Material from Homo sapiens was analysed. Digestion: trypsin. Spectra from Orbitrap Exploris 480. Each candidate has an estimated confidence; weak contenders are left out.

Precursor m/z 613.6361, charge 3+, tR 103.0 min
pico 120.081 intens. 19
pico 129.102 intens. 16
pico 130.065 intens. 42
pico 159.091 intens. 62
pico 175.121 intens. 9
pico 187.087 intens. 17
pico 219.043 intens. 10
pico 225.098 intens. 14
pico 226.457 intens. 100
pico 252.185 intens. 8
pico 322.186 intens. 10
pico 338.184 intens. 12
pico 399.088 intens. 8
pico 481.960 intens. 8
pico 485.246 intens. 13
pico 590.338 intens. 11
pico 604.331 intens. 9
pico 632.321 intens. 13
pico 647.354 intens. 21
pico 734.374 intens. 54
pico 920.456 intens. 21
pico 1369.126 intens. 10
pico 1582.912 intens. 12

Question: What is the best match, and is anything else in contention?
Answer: SHIFFWTWSGNSLTR, very high, 99%

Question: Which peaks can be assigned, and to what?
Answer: 120.081 -> imm(F), 159.091 -> imm(W), 175.121 -> y1, 225.098 -> b2, 338.184 -> b3, 485.246 -> b4, 632.321 -> b5, 647.354 -> y6, 734.374 -> y7, 920.456 -> y8

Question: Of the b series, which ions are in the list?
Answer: b2, b3, b4 and b5.

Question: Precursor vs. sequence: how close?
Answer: -1.9 ppm, based on a calculated m/z of 613.6373.